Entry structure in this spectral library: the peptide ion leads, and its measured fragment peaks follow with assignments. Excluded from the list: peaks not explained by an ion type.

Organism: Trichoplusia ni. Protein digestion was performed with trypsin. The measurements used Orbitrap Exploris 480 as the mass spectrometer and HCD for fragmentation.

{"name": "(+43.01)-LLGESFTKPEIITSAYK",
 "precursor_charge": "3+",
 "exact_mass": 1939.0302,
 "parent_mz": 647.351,
 "mz": [120.081, 129.102, 130.086, 136.076, 143.118, 147.113, 157.097, 171.113, 187.071, 199.180, 207.112, 212.139, 227.103, 227.176, 230.150, 235.107, 270.181, 274.103, 300.155, 310.176, 327.202, 340.188, 468.245, 511.282, 569.291, 575.330, 682.372, 699.387, 742.902, 795.460, 826.934, 835.934, 883.477, 892.475, 1021.555, 1149.650, 1250.699],
 "relInt": [350, 999, 107, 178, 69, 144, 478, 62, 70, 146, 62, 50, 52, 60, 151, 41, 135, 45, 50, 131, 68, 55, 67, 54, 96, 47, 76, 53, 92, 47, 54, 307, 40, 182, 649, 75, 86],
 "label": ["imm F", "a1", "y1-17", "imm Y", "int. LG-28", "y1", "b1", "int. LG", "int. GE", "int. II-28", "int. SF-28", "int. TK-18", "int. PE", "int. II", "int. TK", "int. SF", "b2", "int. GES", "int. LGE", "y2", "b3", "int. PEI", "y4", "y9^2", "y5", "y10^2", "y6", "y12^2", "y13^2", "y7", "y15-18^2", "y15^2", "y16-18^2", "y16^2", "y9", "y10", "y11"]}
Match probability: 0.90

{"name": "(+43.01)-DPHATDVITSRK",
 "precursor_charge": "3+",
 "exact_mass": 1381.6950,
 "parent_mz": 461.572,
 "mz": [129.102, 130.086, 131.045, 147.113, 159.040, 235.119, 246.150, 302.692, 345.188, 390.246, 408.894, 425.177, 473.284, 474.265, 491.293, 522.230, 564.312, 604.377, 621.299, 680.264, 779.332, 919.521],
 "relInt": [140, 46, 58, 75, 50, 159, 96, 72, 44, 156, 82, 58, 46, 46, 999, 405, 71, 292, 270, 179, 86, 42],
 "label": ["y1-18", "y1-17", "a1", "y1", "b1", "int. PH", "y4^2", "y5^2", "int. TSR", "y3", "y11^3", "int. HATD", "y4-18", "y4-17", "y4", "int. PHATD", "y10^2", "y5", "int. PHATDV", "b6", "b7", "y8"]}
Match probability: 0.90

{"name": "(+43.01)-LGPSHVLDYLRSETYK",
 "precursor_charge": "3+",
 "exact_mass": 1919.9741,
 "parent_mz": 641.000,
 "mz": [129.102, 130.086, 136.076, 147.113, 157.097, 225.098, 310.176, 530.277, 537.611, 569.961, 588.968, 589.302, 635.322, 635.658, 644.331, 693.866, 762.396, 805.912, 854.441, 854.941, 882.948, 1174.579, 1287.656, 1386.722],
 "relInt": [895, 410, 616, 470, 241, 131, 118, 344, 160, 543, 825, 999, 149, 280, 265, 412, 407, 313, 123, 212, 490, 105, 248, 101],
 "label": ["a1", "y1-17", "imm Y", "y1", "b1", "int. SH", "y2", "y8^2", "y13^3", "y14^3", "y15^3", "y15^3 M+1", "parent-17^3", "parent-17^3 M+1", "y10^2", "y11^2", "y12^2", "y13^2", "y14^2", "y14^2 M+1", "y15^2", "y9", "y10", "y11"]}
Match probability: 0.90

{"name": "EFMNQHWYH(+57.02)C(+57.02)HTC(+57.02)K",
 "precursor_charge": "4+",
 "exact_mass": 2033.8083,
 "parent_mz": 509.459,
 "mz": [120.081, 129.102, 130.086, 133.043, 147.113, 159.092, 246.091, 249.123, 307.143, 450.184, 462.527, 462.861, 531.715, 543.227, 543.560, 586.907, 616.246, 624.756, 684.282, 693.286, 705.280, 748.804, 814.337, 899.363, 1062.423],
 "relInt": [999, 233, 124, 93, 172, 90, 73, 190, 168, 98, 79, 87, 137, 166, 200, 249, 83, 251, 98, 323, 120, 145, 118, 77, 104],
 "label": ["imm F", "y1-18", "y1-17", "imm C(cam)", "y1", "imm W", "int. MN", "a2", "y2", "y6^2", "y9^3", "y9^3 M+1", "y7^2", "y11^3", "y11^3 M+1", "y12^3", "y8-17^2", "y8^2", "y9-18^2", "y9^2", "y5", "y10-17^2", "y11^2", "y6", "y7"]}
Match probability: 0.85